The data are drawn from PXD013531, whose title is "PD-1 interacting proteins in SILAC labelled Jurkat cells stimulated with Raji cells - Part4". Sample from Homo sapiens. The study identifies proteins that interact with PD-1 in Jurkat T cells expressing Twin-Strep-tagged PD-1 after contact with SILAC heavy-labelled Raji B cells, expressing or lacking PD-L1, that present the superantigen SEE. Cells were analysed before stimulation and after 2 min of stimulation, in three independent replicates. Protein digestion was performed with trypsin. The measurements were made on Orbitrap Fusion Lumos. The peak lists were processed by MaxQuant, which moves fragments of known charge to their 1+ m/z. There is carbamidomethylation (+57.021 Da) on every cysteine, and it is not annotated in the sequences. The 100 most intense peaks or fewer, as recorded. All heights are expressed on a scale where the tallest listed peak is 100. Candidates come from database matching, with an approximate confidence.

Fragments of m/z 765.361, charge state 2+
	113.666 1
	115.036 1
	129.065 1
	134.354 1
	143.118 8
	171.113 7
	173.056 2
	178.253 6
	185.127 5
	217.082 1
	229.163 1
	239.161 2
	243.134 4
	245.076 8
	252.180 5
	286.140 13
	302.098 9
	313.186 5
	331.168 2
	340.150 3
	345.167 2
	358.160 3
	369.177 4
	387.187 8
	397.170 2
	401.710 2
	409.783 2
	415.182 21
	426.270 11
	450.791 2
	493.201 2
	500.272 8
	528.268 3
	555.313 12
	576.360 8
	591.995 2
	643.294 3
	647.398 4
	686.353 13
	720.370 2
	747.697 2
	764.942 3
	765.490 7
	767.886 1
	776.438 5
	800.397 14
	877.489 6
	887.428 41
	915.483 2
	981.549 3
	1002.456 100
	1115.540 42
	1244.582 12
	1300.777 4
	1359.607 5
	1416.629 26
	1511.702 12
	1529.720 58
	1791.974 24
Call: IGDELDSNMELQR(+10)
Estimated probability: 0.99
Modified residues: a heavy SILAC label on R13 | Monoisotopic mass: 1528.7067 Da | Intensity explained: 79% | Stretches of unproven order: none
Marked peaks: y8 (1002.456); precursor (1529.720); y9 (1115.540); y7 (887.428); y12 (1416.629); b4 (415.182); y6 (800.397); y5 (686.353); b3 (286.140); y10 (1244.582); y4 (555.313); y3 (426.270); internal GDE (302.098); a5 (500.272); a4 (387.187); internal DE (245.076); a2 (143.118); b2 (171.113); y2 (313.186); y11 (1359.607); y1 (185.127); internal EL (243.134); b5 (528.268); b6 (643.294); internal DEL (358.160); internal DEL-H2O (340.150); b4-H2O (397.170); internal GD (173.056); internal DE-CO (217.082)